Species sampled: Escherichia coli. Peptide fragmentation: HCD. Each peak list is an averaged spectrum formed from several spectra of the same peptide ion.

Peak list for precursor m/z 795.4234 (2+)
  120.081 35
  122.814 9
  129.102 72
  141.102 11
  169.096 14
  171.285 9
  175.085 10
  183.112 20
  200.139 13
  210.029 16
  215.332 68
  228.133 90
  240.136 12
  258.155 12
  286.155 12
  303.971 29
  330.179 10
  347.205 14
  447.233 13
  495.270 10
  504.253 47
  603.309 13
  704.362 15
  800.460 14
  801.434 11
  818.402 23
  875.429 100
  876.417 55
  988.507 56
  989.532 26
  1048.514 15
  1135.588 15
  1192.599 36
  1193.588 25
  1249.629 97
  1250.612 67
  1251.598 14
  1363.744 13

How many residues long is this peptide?
18 residues in total.

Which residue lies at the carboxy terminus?
R, arginine.

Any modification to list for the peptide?
No, none to report.

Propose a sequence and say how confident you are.
GAVLGGFLGNTVGGGTGR (very strong, 99%)

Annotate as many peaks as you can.
y5 447.233; y6 504.253; y7 603.309; y8 704.362; y9 818.402; y10 875.429; y11 988.507; y12 1135.588; y13 1192.599; y14 1249.629; b3 228.133; a3 200.139; immonium F 120.081; y13 M+1 1193.588; y14 M+1 1250.612; y14 M+2 1251.598

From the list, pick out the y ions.
y5, y6, y7, y8, y9, y10, y11, y12, y13 and y14.

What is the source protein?
Outer membrane lipoprotein SlyB (slyB, P0A905), residues 67 to 84.

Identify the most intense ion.
Peak m/z 875.429 -> y10: the last 10 residues (GNTVGGGTGR), charge 1+.

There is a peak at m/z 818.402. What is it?
m/z 818.402 is identified as y9, representing the last 9 residues (NTVGGGTGR), charge 1+.